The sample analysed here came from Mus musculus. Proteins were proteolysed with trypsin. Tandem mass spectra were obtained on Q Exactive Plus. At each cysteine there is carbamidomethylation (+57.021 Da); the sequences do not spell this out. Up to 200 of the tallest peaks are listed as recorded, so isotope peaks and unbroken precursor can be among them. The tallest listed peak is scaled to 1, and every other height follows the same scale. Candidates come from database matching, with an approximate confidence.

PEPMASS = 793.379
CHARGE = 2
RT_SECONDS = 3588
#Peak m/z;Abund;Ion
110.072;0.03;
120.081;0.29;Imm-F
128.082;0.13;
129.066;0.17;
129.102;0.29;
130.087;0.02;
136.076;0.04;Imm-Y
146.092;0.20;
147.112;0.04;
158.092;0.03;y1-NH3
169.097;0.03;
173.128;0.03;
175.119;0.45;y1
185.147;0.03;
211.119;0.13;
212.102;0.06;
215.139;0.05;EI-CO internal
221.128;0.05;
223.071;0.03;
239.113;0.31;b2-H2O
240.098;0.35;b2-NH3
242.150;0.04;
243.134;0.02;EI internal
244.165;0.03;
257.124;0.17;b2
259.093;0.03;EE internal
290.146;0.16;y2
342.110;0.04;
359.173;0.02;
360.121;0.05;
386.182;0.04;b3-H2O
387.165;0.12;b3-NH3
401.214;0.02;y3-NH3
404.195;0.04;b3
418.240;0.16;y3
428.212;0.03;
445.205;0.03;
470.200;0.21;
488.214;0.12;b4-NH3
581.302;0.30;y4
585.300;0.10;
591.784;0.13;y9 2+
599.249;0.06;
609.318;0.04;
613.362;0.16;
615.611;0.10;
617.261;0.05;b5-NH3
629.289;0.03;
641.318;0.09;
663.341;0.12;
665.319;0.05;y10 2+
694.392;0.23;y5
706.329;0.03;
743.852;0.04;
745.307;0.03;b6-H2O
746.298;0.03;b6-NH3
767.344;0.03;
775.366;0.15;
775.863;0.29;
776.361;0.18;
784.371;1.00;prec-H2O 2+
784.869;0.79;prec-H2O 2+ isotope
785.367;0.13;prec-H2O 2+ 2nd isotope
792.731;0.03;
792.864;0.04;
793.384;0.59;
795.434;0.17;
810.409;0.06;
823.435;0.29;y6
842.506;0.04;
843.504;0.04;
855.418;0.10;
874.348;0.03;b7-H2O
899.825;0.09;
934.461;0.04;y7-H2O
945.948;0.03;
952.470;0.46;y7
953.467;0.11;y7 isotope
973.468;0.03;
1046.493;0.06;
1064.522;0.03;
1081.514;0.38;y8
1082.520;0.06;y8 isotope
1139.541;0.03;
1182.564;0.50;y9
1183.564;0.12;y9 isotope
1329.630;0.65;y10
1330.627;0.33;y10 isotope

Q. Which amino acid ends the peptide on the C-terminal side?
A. It is arginine (R).

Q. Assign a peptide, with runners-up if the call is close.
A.
  QQFTEEEIYKDR | 99%

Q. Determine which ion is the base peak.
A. m/z 784.371 is due to prec-H2O 2+, that is, the whole peptide after loss of water.

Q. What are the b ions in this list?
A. b2 and b3.

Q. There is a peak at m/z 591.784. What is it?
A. Peak m/z 591.784 -> y9 2+: the last 9 residues (TEEEIYKDR), charge 2+.

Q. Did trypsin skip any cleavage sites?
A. After K10; 1 in total.